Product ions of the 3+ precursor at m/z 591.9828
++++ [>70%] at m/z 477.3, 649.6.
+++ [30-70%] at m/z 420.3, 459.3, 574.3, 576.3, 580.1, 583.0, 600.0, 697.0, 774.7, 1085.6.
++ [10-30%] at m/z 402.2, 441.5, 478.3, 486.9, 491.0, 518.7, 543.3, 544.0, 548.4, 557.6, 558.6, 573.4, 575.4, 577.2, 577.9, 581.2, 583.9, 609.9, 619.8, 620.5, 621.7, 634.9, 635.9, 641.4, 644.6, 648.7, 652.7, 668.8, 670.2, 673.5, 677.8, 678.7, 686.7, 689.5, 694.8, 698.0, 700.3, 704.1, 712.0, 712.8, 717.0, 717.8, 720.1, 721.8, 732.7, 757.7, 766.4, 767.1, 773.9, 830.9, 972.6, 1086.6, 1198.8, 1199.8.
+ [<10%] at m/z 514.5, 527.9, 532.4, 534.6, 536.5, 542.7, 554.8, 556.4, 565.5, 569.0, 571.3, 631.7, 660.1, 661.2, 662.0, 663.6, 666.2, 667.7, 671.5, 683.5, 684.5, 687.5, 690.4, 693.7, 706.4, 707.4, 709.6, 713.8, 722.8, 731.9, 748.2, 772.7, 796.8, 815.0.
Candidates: {"IEASDLDEVLLVGGSTR": "secure"}
Precursor error: +6.2 ppm | Matched intensity: 33% | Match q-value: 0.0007 | Measured neutral mass: 1772.927 Da | Residues whose order the peaks leave open: A3-L6, D7-V9, S15-R17
Peak assignments: 420.3 y_4, 459.3 y_5-H2O, 477.3 y_5, 478.3 y_5+i, 486.9 b_9^2, 573.4 y_11^2, 576.3 y_6, 577.2 y_6+i, 600.0 b_11^2, 649.6 b_12^2, 671.5 y_7-H2O, 689.5 y_7, 690.4 y_7+i, 706.4 b_14^2, 766.4 y_15^2, 830.9 y_16^2, 972.6 b_9, 1085.6 b_10, 1086.6 b_10+i

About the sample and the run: The study covers Mesomycoplasma hyopneumoniae J and Mesomycoplasma hyopneumoniae 7448. Proteins were digested with trypsin. Spectra from LTQ Orbitrap Elite, fragmentation method CID. Low-resolution MS/MS; allow 0.5 m/z on fragment masses.